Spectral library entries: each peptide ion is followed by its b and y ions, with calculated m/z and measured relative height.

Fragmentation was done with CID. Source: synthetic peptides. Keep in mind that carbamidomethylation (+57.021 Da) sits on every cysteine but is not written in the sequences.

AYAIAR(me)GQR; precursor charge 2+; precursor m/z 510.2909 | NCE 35
BEGIN PEAKS
175.119 : 49.0 [y1]
235.108 : 100.0 [b2]
265.662 : 6.0 [y4++]
301.180 : 9.0 [y5++]
303.178 : 11.0 [y2]
306.145 : 98.0 [b3]
330.695 : 1.0 [b6++]
357.722 : 12.0 [y6++]
360.199 : 75.0 [y3]
393.241 : 23.0 [y7++]
419.229 : 17.0 [b4]
423.235 : 1.0 [b8++]
474.772 : 20.0 [y8++]
490.266 : 13.0 [b5]
530.316 : 5.0 [y4]
601.353 : 10.0 [y5]
660.383 : 22.0 [b6]
714.437 : 4.0 [y6]
717.404 : 14.0 [b7]
785.474 : 9.0 [y7]
845.463 : 90.0 [b8]
END PEAKS

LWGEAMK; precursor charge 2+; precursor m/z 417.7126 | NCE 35
BEGIN PEAKS
300.171 : 43.0 [b2]
349.190 : 2.0 [y3]
361.171 : 2.0 [y6++]
535.254 : 100.0 [y5]
557.272 : 2.0 [b5]
688.312 : 1.0 [b6]
721.334 : 16.0 [y6]
END PEAKS

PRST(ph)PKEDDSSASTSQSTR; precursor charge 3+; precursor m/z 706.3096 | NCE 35
BEGIN PEAKS
254.161 : 8.6 [b2]
276.167 : 5.2 [y2]
363.199 : 12.1 [y3]
374.181 : 19.0 [b6++]
419.207 : 1.7 [y8++]
491.257 : 10.3 [y4]
496.216 : 20.7 [b8++]
522.207 : 39.6 [b4]
553.729 : 25.9 [b9++]
578.289 : 34.5 [y5]
597.245 : 13.8 [b10++]
619.260 : 19.0 [b5]
621.266 : 13.8 [y12++]
640.761 : 22.4 [b11++]
676.280 : 44.8 [b12++]
679.337 : 77.6 [y6]
685.787 : 77.6 [y13++]
719.796 : 6.9 [b13++]
747.355 : 5.2 [b6]
749.834 : 3.4 [y14++]
766.369 : 70.7 [y7]
770.320 : 3.4 [b14++]
798.361 : 100.0 [y15++]
813.836 : 3.4 [b15++]
837.406 : 24.1 [y8]
877.865 : 19.0 [b16++]
888.868 : 1.7 [y16++]
921.381 : 3.4 [b17++]
924.438 : 10.3 [y9]
991.424 : 5.2 [b8]
1011.470 : 22.4 [y10]
1126.497 : 19.0 [y11]
1241.524 : 3.4 [y12]
1280.516 : 1.7 [b11]
1370.567 : 6.9 [y13]
END PEAKS

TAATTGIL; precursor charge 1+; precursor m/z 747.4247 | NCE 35
BEGIN PEAKS
345.177 : 4.6 [b4]
403.255 : 6.2 [y4]
446.225 : 4.6 [b5]
503.246 : 12.3 [b6]
504.303 : 10.8 [y5]
575.340 : 12.3 [y6]
616.330 : 100.0 [b7]
END PEAKS

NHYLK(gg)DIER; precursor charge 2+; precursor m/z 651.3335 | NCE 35
BEGIN PEAKS
252.109 : 42.0 [b2]
264.632 : 2.0 [b4++]
304.162 : 4.0 [y2]
415.172 : 42.0 [b3]
417.246 : 39.0 [y3]
443.214 : 8.0 [b6++]
499.756 : 5.0 [b7++]
525.783 : 6.0 [y7++]
528.257 : 15.0 [b4]
532.273 : 25.0 [y4]
564.278 : 5.0 [b8++]
594.312 : 96.0 [y8++]
770.394 : 11.0 [b5]
774.410 : 49.0 [y5]
885.421 : 21.0 [b6]
887.495 : 65.0 [y6]
998.505 : 4.0 [b7]
1050.558 : 100.0 [y7]
1127.548 : 10.0 [b8]
1187.617 : 1.0 [y8]
END PEAKS

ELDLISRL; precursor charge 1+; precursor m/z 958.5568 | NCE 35
BEGIN PEAKS
358.161 : 6.0 [b3]
375.235 : 1.0 [y3]
471.245 : 8.0 [b4]
488.319 : 22.0 [y4]
584.329 : 7.0 [b5]
601.403 : 100.0 [y5]
716.430 : 7.0 [y6]
827.462 : 39.0 [b7]
829.514 : 24.0 [y7]
END PEAKS

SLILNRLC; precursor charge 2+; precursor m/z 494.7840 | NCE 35
BEGIN PEAKS
179.048 : 43.3 [y1]
201.123 : 33.3 [b2]
292.133 : 31.7 [y2]
314.207 : 36.7 [b3]
338.184 : 10.0 [y5++]
394.726 : 66.7 [y6++]
427.292 : 51.7 [b4]
448.234 : 23.3 [y3]
451.268 : 38.3 [y7++]
562.277 : 100.0 [y4]
675.361 : 68.3 [y5]
697.436 : 33.3 [b6]
788.445 : 75.0 [y6]
810.520 : 73.3 [b7]
END PEAKS

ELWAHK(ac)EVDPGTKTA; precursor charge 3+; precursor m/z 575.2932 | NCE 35
BEGIN PEAKS
191.103 : 2.0 [y2]
243.134 : 5.0 [b2]
287.663 : 100.0 [y6++]
319.198 : 5.0 [y3]
345.177 : 34.0 [y7++]
394.711 : 11.0 [y8++]
420.245 : 5.0 [y4]
429.213 : 1.0 [b3]
459.232 : 2.0 [y9++]
468.732 : 10.0 [b7++]
477.267 : 17.0 [y5]
500.250 : 4.0 [b4]
518.267 : 27.0 [b8++]
544.285 : 3.0 [y10++]
612.815 : 8.0 [y11++]
624.306 : 3.0 [b10++]
637.309 : 1.0 [b5]
648.333 : 14.0 [y12++]
652.817 : 3.0 [b11++]
689.346 : 61.0 [y7]
703.341 : 3.0 [b12++]
741.373 : 43.0 [y13++]
767.388 : 7.0 [b13++]
788.415 : 10.0 [y8]
807.415 : 1.0 [b6]
817.912 : 11.0 [b14++]
917.457 : 1.0 [y9]
936.457 : 7.0 [b7]
1035.526 : 7.0 [b8]
1150.553 : 16.0 [b9]
END PEAKS

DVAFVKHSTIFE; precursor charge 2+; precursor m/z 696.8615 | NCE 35
BEGIN PEAKS
215.103 : 20.0 [b2]
286.140 : 36.0 [b3]
295.129 : 60.0 [y2]
399.219 : 8.0 [b7++]
408.213 : 8.0 [y3]
433.208 : 32.0 [b4]
442.735 : 16.0 [b8++]
480.761 : 8.0 [y8++]
493.259 : 16.0 [b9++]
509.261 : 12.0 [y4]
532.277 : 32.0 [b5]
549.801 : 36.0 [b10++]
554.295 : 48.0 [y9++]
589.814 : 100.0 [y10++]
596.293 : 32.0 [y5]
623.335 : 76.0 [b11++]
639.348 : 48.0 [y11++]
660.372 : 40.0 [b6]
733.352 : 36.0 [y6]
797.430 : 16.0 [b7]
861.446 : 72.0 [y7]
884.462 : 48.0 [b8]
960.515 : 68.0 [y8]
985.510 : 16.0 [b9]
1098.594 : 88.0 [b10]
1107.583 : 20.0 [y9]
1178.620 : 20.0 [y10]
1245.663 : 4.0 [b11]
END PEAKS

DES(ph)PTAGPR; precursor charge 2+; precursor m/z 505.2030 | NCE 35
BEGIN PEAKS
175.119 : 12.0 [y1]
200.619 : 8.0 [y4++]
245.077 : 28.0 [b2]
251.143 : 4.0 [y5++]
272.172 : 12.0 [y2]
299.669 : 4.0 [y6++]
329.193 : 53.0 [y3]
383.168 : 17.0 [y7++]
400.230 : 17.0 [y4]
412.075 : 55.0 [b3]
447.689 : 100.0 [y8++]
501.278 : 3.0 [y5]
509.128 : 1.0 [b4]
598.331 : 66.0 [y6]
610.176 : 3.0 [b5]
681.213 : 12.0 [b6]
738.234 : 4.0 [b7]
765.329 : 31.0 [y7]
835.287 : 6.0 [b8]
894.372 : 4.0 [y8]
END PEAKS

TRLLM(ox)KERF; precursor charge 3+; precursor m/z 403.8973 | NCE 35
BEGIN PEAKS
290.166 : 20.0 [y4++]
322.187 : 20.0 [y2]
363.684 : 20.0 [y5++]
371.240 : 20.0 [b3]
451.230 : 100.0 [y3]
484.324 : 80.0 [b4]
579.325 : 80.0 [y4]
631.360 : 40.0 [b5]
END PEAKS

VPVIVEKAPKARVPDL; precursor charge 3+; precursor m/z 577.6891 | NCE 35
BEGIN PEAKS
197.128 : 7.7 [b2]
296.197 : 5.1 [b3]
409.281 : 5.1 [b4]
448.272 : 10.3 [y8++]
483.790 : 15.4 [y9++]
547.838 : 23.1 [y10++]
612.359 : 7.7 [y11++]
637.392 : 5.1 [b6]
661.893 : 23.1 [y12++]
670.388 : 2.6 [y6]
718.435 : 87.2 [y13++]
765.487 : 5.1 [b7]
767.969 : 100.0 [y14++]
816.496 : 38.5 [y15++]
895.536 : 5.1 [y8]
END PEAKS

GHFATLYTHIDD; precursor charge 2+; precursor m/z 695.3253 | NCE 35
BEGIN PEAKS
195.088 : 6.0 [b2]
249.072 : 3.0 [y2]
314.166 : 2.0 [b6++]
342.156 : 51.0 [b3]
362.156 : 7.0 [y3]
382.167 : 1.0 [y6++]
395.698 : 4.0 [b7++]
413.193 : 24.0 [b4]
446.222 : 1.0 [b8++]
489.232 : 3.0 [y8++]
499.215 : 26.0 [y4]
514.241 : 80.0 [b5]
524.751 : 4.0 [y9++]
571.293 : 78.0 [b10++]
598.285 : 6.0 [y10++]
600.262 : 46.0 [y5]
627.325 : 42.0 [b6]
628.807 : 100.0 [b11++]
666.815 : 7.0 [y11++]
763.326 : 57.0 [y6]
790.388 : 34.0 [b7]
876.410 : 37.0 [y7]
891.436 : 28.0 [b8]
977.457 : 53.0 [y8]
1028.495 : 18.0 [b9]
1048.495 : 74.0 [y9]
1141.579 : 9.0 [b10]
1195.563 : 94.0 [y10]
END PEAKS